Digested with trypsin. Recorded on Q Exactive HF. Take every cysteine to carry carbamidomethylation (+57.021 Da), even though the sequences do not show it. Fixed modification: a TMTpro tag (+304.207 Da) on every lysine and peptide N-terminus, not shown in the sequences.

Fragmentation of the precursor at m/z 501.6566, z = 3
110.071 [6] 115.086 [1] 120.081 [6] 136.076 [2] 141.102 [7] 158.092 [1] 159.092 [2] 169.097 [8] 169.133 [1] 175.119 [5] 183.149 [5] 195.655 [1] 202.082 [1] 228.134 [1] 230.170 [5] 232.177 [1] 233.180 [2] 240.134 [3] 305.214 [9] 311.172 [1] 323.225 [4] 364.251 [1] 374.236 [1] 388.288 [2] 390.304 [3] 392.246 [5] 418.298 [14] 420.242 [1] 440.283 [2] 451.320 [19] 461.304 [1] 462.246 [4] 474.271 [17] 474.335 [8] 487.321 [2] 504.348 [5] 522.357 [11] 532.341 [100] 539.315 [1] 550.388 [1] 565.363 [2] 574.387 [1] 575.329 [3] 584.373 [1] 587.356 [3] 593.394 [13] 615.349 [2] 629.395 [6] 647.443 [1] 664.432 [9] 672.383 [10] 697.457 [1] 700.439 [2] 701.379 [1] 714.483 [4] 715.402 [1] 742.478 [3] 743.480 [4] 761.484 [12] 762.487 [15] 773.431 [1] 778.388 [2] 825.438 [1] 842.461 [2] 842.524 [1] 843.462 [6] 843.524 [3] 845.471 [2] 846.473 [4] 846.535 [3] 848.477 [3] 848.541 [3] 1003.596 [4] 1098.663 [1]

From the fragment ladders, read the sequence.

The precursor at m/z 501.6566 with charge 3+ has a neutral mass of 1501.948 Da.

Series: y; read from: C-terminus; start: water plus a proton (19.018):
y1 451.320: +432.302 = K(+304.21)
y2 522.357: +71.037 = A
y3 593.394: +71.037 = A
y4 664.432: +71.038 = A
y5 761.484: +97.052 = P
Difference between MH+ and the last y ion: 741.47 = residues not identified by this step

b ladder as read from the N-terminus, with a proton (1.007) as the base:
b1 418.298: +417.291 = L/I with the terminal +304.21
b2 532.341: +114.043 = N
b3 629.395: +97.054 = P
b4 742.478: +113.083 = L/I

Assigned peptide LNPLPAAAK, theoretical mass 1501.948 Da. The ladders do not distinguish L from I.

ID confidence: high
Fragment assignments: internal PA-CO (141.10), internal PA (169.10), internal PAA (240.13), cleaved tag (305.21), internal PAAA (311.17), a1 (390.30), b1 (418.30), y1 (451.32), a2 (504.35), y2 (522.36), b2 (532.34), y3 (593.39), b3 (629.40), y4 (664.43), a4 (714.48), b4 (742.48), y5 (761.48)